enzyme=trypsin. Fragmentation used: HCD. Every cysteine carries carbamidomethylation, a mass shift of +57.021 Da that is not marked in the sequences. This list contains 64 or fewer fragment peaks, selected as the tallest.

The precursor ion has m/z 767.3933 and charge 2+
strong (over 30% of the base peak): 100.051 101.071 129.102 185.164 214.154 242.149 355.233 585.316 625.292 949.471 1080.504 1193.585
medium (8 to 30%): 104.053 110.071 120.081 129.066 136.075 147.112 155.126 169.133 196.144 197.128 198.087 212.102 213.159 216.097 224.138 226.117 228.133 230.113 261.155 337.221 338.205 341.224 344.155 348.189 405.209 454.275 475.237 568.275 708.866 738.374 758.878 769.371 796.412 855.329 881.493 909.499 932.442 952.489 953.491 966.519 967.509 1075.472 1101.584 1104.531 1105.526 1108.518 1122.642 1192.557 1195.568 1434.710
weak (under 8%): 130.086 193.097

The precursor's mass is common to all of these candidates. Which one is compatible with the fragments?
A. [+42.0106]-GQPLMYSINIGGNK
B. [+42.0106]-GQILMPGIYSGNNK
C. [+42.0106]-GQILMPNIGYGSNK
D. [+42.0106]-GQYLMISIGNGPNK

Selected: C, [+42.0106]-GQILMPNIGYGSNK. Number of matched b and y ions: 3 for A, 8 for B, 16 for C and 2 for D.

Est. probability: 0.90
Matched peaks: {"y_9": 949.471, "b_5": 585.316, "y_1-H2O": 129.102, "QIL internal": 355.233, "Imm-Q": 101.071, "y_6": 625.292, "y_10": 1080.504, "y_11": 1193.585, "Imm-Y": 136.075, "y_4": 405.209, "b_4": 454.275, "b_8": 909.499, "y_13-H2O²⁺": 708.866, "b_7": 796.412, "a_8": 881.493, "y_2": 261.155, "b_9": 966.519, "y_5": 568.275, "y_9-NH3": 932.442, "y_7": 738.374, "y_1": 147.112, "y_9²⁺": 475.237, "p-NH3²⁺": 758.878, "y_3": 348.189, "Imm-M": 104.053, "y_1-NH3": 130.086}